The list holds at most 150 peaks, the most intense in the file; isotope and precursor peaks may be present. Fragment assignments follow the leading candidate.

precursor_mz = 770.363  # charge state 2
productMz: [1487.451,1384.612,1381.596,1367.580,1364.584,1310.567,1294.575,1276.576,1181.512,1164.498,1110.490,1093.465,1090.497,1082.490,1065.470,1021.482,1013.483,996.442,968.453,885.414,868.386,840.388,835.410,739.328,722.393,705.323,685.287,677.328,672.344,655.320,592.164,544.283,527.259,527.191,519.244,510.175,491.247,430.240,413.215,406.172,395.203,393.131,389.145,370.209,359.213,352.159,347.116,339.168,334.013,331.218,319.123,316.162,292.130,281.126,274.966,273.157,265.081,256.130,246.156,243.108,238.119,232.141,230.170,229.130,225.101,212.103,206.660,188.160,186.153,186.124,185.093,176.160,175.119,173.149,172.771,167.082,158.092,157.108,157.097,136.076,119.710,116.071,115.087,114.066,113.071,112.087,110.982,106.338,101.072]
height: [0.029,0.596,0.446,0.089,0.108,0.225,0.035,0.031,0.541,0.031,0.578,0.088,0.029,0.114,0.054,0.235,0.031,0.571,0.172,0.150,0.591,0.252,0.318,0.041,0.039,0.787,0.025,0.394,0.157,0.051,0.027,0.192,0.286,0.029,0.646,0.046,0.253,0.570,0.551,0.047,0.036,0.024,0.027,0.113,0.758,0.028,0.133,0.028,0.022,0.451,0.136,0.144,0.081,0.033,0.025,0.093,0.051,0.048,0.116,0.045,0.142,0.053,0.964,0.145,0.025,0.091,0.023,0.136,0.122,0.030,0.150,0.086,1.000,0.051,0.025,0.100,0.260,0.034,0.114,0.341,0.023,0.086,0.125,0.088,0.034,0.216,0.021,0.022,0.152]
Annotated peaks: 101.072 -> immonium Q, 112.087 -> immonium R-17, 136.076 -> immonium Y, 157.097 -> internal-PS-28, 157.108 -> y1-18, 158.092 -> y1-17, 167.082 -> internal-PS-18, 175.119 -> y1, 185.093 -> internal-PS, 212.103 -> internal-NP, 229.130 -> y2-17, 230.170 -> intact tag, 238.119 -> internal-PSA-18, 243.108 -> internal-QN, 246.156 -> y2, 256.130 -> internal-PSA, 292.130 -> internal-YQ, 316.162 -> y3-17, 319.123 -> internal-C[+57.0215]W-28, 331.218 -> a1, 347.116 -> internal-C[+57.0215]W, 359.213 -> b1, 406.172 -> internal-YQN, 413.215 -> y4-17, 430.240 -> y4, 491.247 -> a2, 519.244 -> b2, 527.259 -> y5-17, 544.283 -> y5, 655.320 -> y6-17, 672.344 -> y6, 677.328 -> a3, 705.323 -> b3, 835.410 -> y7, 840.388 -> a4, 868.386 -> b4, 968.453 -> a5, 996.442 -> b5, 1021.482 -> y8, 1082.490 -> a6, 1093.465 -> b6-17, 1110.490 -> b6, 1164.498 -> y9-17, 1181.512 -> y9, 1276.576 -> b8-18, 1294.575 -> b8
Possible sequences:
1. [+229.1629]-EC[+57.0215]WYQNPSAR, high, 99%
Calculated mass: 1538.7139 Da | Matched intensity: 79% | Bonds covered: 8 of 9 | From protein: Activin receptor type-1 (ACVR1, Q04771) | Residues: 476-485 | Order not fixed by the main ion series: P7-S8

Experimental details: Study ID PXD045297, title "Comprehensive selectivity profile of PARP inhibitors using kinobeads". Material from Homo sapiens was analysed. Sample conditions: material: lysate mix of HEK293, K-562, HepG2 cells and placenta; method: kinobeads pull-down, TMT labelled. Digestion: trypsin.